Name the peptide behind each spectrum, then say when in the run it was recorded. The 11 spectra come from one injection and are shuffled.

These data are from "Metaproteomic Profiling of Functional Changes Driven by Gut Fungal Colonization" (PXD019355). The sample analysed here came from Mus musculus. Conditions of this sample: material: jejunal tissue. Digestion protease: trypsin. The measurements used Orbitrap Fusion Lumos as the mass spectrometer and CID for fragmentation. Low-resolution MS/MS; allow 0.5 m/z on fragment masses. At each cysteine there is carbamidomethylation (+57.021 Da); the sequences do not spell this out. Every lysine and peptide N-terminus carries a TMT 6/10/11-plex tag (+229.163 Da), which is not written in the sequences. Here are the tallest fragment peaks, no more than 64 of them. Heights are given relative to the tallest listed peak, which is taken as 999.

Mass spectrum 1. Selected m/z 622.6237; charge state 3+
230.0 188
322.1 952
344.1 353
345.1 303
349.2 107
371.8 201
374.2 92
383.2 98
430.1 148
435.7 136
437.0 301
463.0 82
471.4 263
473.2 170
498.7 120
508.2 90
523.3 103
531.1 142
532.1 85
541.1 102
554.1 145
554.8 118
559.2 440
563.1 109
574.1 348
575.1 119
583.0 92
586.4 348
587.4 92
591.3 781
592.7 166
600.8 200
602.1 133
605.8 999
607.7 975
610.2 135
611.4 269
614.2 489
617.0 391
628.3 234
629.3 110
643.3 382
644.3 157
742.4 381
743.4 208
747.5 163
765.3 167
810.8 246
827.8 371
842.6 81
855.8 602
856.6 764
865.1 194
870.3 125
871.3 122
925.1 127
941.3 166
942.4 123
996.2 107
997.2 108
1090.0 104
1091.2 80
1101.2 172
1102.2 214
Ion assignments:
430.1	y4
531.1	y5 +T
628.3	y6 +P
765.3	y7 +H
383.2	y7²⁺
498.7	y9²⁺ +AC
563.1	y10²⁺ +Q
586.4	b3 +IEN
643.3	b4 +G
742.4	b5 +V
870.3	b6 +Q
471.4	b7²⁺ +A
747.5	b12²⁺
827.8	b13²⁺ +C
855.8	b14²⁺ +G
617.0	precursor-H2O³⁺
587.4	b3+i
629.3	y6+i
644.3	b4+i
743.4	b5+i
Rank 1: IENGVQACHPTGCGH, 99%
Eluted at 29.3 min

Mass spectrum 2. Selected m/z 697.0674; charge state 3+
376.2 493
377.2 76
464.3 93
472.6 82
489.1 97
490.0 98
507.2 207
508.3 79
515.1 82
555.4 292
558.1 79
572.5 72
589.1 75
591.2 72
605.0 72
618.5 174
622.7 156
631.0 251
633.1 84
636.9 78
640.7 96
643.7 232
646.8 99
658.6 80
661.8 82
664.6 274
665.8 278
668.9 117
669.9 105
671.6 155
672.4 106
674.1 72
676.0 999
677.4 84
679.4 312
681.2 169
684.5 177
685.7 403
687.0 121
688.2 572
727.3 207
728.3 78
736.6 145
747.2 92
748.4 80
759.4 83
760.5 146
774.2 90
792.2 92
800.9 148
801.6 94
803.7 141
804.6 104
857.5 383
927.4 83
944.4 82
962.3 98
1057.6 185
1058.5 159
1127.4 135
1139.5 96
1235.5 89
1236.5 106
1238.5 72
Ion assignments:
376.2	y1 +K
618.5	y3 +EL
747.2	y4 +E
962.3	y6 +NT
759.4	y11²⁺
927.4	b6
515.1	b7²⁺ +T
1127.4	b8 +V
736.6	b11²⁺ +NTE
800.9	b12²⁺ +E
857.5	b13²⁺ +L
944.4	y6-H2O
727.3	b11-H2O²⁺
555.4	b8-H2O²⁺ or b3-NH3
377.2	y1+i
Rank 1: TLQQQVTVNTEELK, 99%
Eluted at 79.2 min

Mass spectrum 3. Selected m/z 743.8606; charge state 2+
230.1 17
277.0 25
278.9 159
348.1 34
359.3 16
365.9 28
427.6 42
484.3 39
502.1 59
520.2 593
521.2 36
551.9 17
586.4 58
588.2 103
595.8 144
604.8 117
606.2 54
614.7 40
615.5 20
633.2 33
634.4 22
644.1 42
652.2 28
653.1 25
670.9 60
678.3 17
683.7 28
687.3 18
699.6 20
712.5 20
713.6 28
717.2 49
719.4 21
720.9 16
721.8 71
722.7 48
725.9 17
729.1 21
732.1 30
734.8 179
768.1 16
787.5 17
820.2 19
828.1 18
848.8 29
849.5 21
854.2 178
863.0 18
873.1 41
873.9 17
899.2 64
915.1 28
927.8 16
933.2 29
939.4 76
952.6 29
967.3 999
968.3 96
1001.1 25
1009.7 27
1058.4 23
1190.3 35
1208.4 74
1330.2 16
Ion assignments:
278.9	y2 +PY
365.9	y3 +S
520.2	y5 +PG
633.2	y6 +I
899.2	y8 +EH
588.2	b3 +WGD
717.2	b4 +E
854.2	b5 +H
967.3	b6 +I
1208.4	b9 +PGS
604.8	b9²⁺
502.1	y5-H2O
1190.3	b9-H2O
595.8	b9-H2O²⁺
939.4	a6
734.8	precursor-H2O²⁺
521.2	y5+i
968.3	b6+i
Rank 1: WGDEHIPGSPY, 99%
Eluted at 85.3 min

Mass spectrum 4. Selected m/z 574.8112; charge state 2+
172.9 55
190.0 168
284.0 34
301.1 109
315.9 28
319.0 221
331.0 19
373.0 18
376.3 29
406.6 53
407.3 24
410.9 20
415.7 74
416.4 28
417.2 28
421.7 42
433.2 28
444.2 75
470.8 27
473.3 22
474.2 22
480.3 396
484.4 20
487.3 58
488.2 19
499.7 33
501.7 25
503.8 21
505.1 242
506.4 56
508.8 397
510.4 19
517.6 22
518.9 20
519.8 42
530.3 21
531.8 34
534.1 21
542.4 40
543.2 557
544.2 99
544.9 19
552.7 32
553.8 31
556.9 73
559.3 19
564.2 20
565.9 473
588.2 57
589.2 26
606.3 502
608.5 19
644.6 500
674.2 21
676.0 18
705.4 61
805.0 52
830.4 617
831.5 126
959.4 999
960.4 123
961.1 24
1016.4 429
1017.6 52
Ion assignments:
190.0	y2 +GN
319.0	y3 +E
505.1	y4 +W
606.3	y5 +T
444.2	b2 +TL
543.2	b3 +V
830.4	b5 +TW
959.4	b6 +E
1016.4	b7 +G
172.9	y2-NH3
301.1	y3-H2O
588.2	y5-H2O
565.9	precursor-H2O²⁺
544.2	b3+i
831.5	b5+i
960.4	b6+i
1017.6	b7+i
Rank 1: TLVTWEGN, 99%
Eluted at 92.9 min

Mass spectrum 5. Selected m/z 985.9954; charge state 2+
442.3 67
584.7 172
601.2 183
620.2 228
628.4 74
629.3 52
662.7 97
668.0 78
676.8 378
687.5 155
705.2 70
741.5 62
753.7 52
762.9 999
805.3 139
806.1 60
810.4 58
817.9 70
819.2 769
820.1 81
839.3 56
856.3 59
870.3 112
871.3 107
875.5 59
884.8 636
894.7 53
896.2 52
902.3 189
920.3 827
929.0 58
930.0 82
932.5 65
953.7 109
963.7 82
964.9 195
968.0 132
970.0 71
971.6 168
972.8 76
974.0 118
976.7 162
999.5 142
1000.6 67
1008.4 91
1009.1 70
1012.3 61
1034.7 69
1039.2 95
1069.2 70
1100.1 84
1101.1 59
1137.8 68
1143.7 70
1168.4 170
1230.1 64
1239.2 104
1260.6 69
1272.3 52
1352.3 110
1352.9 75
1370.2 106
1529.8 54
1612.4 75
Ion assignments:
1069.2	y10
1370.2	y13 +PGF
1612.4	y16 +GAN
601.2	b4
902.3	b7 +PGF
1039.2	b8 +H
1168.4	b9 +E
584.7	b9²⁺
1239.2	b10 +A
620.2	b10²⁺
1352.3	b11 +I
762.9	b13²⁺ +GD
819.2	b14²⁺ +I
884.8	b15²⁺ +M
920.3	b16²⁺ +A
676.8	b11²⁺ or y13-H2O²⁺
976.7	precursor-H2O²⁺
Rank 1: EGANPGFHEAIGDIMAL, 99%
Eluted at 114.1 min

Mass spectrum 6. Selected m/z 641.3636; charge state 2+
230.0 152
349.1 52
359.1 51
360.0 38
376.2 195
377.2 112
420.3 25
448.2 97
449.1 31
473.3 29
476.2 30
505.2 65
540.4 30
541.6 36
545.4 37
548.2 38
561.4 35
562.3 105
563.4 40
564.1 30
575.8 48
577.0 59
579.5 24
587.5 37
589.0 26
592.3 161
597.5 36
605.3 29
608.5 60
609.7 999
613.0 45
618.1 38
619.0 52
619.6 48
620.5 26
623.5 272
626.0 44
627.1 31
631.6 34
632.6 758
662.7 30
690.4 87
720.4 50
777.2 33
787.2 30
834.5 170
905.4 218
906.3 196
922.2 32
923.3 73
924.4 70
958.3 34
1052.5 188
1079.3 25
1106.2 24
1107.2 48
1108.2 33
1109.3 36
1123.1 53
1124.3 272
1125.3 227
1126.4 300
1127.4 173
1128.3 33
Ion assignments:
376.2	y1 +K
505.2	y2 +E
592.3	y3 +S
720.4	y4 +Q
834.5	y5 +N
905.4	y6 +A
377.2	b1 +F
448.2	b2 +A
562.3	b3 +N
690.4	b4 +Q
420.3	a2
632.6	precursor-H2O²⁺
449.1	b2+i
563.4	b3+i
Rank 1: FANQSEK, 99%
Eluted at 36.9 min

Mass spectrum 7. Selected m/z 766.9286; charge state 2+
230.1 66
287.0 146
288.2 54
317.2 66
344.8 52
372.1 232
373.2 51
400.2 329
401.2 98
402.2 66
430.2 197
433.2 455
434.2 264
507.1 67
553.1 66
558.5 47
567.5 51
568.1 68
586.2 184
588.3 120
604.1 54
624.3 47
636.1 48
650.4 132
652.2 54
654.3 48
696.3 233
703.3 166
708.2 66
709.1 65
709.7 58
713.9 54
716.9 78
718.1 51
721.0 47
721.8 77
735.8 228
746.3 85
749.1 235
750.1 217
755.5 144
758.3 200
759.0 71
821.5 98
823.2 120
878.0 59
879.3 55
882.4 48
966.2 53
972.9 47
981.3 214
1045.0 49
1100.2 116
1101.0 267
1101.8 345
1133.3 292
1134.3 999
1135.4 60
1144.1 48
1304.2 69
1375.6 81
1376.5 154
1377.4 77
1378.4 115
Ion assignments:
433.2	y2 +GK
708.2	y4 +CD
821.5	y5 +I
1133.3	y9
287.0	b1 +G
400.2	b2 +I
568.1	b4 +PA
1100.2	b9
372.1	a2
401.2	b2+i
Rank 1: GIPASGICDGK, 99%
Eluted at 62.0 min

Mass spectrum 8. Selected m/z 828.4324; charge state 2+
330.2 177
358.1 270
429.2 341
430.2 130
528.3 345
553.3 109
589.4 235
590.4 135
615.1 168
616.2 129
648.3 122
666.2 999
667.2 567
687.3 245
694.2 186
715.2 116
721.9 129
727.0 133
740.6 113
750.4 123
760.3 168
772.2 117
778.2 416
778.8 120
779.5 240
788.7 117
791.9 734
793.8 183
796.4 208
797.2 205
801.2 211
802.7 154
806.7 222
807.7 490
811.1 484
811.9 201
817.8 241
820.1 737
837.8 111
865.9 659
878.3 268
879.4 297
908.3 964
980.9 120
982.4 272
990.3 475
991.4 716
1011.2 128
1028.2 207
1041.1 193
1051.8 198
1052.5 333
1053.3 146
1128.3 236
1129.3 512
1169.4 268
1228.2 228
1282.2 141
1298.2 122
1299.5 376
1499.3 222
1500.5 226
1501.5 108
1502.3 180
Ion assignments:
666.2	y5
878.3	y7 +PD
1128.3	y9 +SY
358.1	b1 +Q
429.2	b2 +A
528.3	b3 +V
615.1	b4 +S
778.2	b5 +Y
990.3	b7 +PD
760.3	b5-H2O
330.2	a1
820.1	precursor-NH3²⁺
430.2	b2+i
667.2	y5+i
Rank 1: QAVSYPDNLTYR, 98%
Eluted at 64.5 min

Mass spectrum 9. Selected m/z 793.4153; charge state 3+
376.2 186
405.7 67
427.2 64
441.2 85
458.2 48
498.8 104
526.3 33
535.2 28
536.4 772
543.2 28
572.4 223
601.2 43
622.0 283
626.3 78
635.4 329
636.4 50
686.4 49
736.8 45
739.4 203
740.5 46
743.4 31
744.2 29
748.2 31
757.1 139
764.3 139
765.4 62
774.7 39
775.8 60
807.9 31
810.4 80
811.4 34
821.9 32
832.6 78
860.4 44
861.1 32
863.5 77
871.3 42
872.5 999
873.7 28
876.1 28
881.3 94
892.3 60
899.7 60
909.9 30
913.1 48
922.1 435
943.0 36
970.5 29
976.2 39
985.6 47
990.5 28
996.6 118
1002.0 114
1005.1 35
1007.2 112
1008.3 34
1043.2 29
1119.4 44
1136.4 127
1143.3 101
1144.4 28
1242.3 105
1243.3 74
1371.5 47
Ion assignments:
376.2	y1 +K
536.4	y2 +C
635.4	y3 +V
764.3	y4 +E
892.3	y5 +Q
1007.2	y6 +D
1136.4	y7 +E
458.2	b2 +DL
626.3	b4 +PA
739.4	b5 +I
810.4	b6 +A
881.3	b7 +A
996.6	b8 +D
498.8	b8²⁺
1143.3	b9 +F
572.4	b9²⁺
622.0	b10²⁺ +V
686.4	b11²⁺ +E
807.9	b13²⁺ +DQ
872.5	b14²⁺ +E
922.1	b15²⁺ +V
1002.0	b16²⁺ +C
441.2	b7²⁺ or b2-NH3
636.4	y3+i
740.5	b5+i
765.4	y4+i
811.4	b6+i
1008.3	y6+i
1144.4	b9+i
Rank 1: DLPAIAADFVEDQEVCK, 99%
Eluted at 120.7 min

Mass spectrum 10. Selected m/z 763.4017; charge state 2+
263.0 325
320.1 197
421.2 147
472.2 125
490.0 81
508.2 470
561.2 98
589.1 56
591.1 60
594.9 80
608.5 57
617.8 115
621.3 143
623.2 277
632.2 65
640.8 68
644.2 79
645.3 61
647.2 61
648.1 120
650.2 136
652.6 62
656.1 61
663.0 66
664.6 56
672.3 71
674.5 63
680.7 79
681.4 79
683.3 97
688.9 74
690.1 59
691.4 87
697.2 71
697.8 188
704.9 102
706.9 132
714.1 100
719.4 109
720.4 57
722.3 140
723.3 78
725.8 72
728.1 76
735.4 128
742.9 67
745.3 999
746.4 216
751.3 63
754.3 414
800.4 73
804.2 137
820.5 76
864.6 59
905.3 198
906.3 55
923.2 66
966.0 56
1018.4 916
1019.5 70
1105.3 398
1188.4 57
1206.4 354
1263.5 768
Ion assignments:
263.0	y2 +PF
320.1	y3 +G
421.2	y4 +T
508.2	y5 +S
621.3	y6 +L
722.3	y7 +T
691.4	b4
804.2	b5 +L
905.3	b6 +T
1018.4	b7 +L
1105.3	b8 +S
1206.4	b9 +T
1263.5	b10 +G
490.0	y5-H2O
1188.4	b9-H2O
754.3	precursor-H2O²⁺
723.3	y7+i
906.3	b6+i
1019.5	b7+i
Rank 1: LCGMLTLSTGPF, 99%
Eluted at 128.5 min

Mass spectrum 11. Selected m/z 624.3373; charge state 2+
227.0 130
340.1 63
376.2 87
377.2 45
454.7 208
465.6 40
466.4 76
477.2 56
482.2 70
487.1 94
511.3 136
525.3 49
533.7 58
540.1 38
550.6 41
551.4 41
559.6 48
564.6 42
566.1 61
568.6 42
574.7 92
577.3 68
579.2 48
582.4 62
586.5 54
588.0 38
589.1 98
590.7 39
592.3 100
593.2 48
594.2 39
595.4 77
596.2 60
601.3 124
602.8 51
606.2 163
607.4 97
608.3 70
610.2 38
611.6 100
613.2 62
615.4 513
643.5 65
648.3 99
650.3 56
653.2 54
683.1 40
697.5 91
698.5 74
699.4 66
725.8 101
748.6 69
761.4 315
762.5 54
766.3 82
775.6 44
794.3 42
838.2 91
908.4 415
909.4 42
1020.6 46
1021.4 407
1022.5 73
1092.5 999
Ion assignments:
227.0	y2 +AH
340.1	y3 +L
487.1	y4 +F
577.3	b3 +SME
648.3	b4 +A
761.4	b5 +I
908.4	b6 +F
1021.4	b7 +L
1092.5	b8 +A
615.4	precursor-H2O²⁺
762.5	b5+i
909.4	b6+i
1022.5	b7+i
Rank 1: SMEAIFLAH, 99%
Eluted at 96.9 min